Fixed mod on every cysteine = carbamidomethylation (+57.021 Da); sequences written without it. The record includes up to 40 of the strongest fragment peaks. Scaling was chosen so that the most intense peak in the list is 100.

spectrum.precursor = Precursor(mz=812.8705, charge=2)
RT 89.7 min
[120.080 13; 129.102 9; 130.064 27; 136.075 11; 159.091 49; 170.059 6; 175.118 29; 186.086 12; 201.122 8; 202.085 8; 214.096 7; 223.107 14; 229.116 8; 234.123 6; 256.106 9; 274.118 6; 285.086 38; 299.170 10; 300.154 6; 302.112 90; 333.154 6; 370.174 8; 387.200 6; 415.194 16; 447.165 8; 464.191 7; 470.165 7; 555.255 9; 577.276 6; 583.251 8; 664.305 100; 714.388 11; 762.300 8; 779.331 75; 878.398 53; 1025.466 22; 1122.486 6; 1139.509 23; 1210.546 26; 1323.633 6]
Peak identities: 175.118 y1, 464.191 y3, 577.276 y4, 664.305 y5, 779.331 y6, 878.398 y7, 1025.466 y8, 1139.509 y9, 1210.546 y10, 1323.633 y11, 302.112 b2, 415.194 b3, 447.165 y3-NH3, 762.300 y6-NH3, 1122.486 y9-NH3, 583.251 b5-NH3, 274.118 a2, 387.200 a3, 186.086 internal AN, 201.122 internal SL, 229.116 internal DI, 299.170 internal IAN, 300.154 internal DIA, 333.154 internal ANF, 120.080 imm(F), 159.091 imm(W)
Possible identities:
1. WDIANFVN[+0.9840]SLCER (secure)
Modifications: deamidation on N8
Chemical formula: C71H105N19O23S
Calculated mass: 1623.7351 Da
Share of listed intensity explained: 78%
Bonds covered: 10 of 12
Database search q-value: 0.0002
Protein match: Putative Nitrite oxidoreductase, cytochrome c containing membrane subunit (NITMOv2_3640, A0A0K2GHE3)
Location: 275-287
Taxon: Nitrospira moscoviensis
Precursor neutral mass: 1623.726 Da

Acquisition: Species of origin: Nitrospira moscoviensis. Conditions of this sample: run type: fraction series; strain: M-1; genome: NZ_CP011801.1; material: cells; medium: NOB mineral salts medium with nitrite; setting: membrane bioreactor, steady state; extract: soluble protein fraction, high pH reversed-phase fractionated; fraction: high pH fraction 6. Cleavage enzyme: trypsin. Instrument for these spectra: Q Exactive.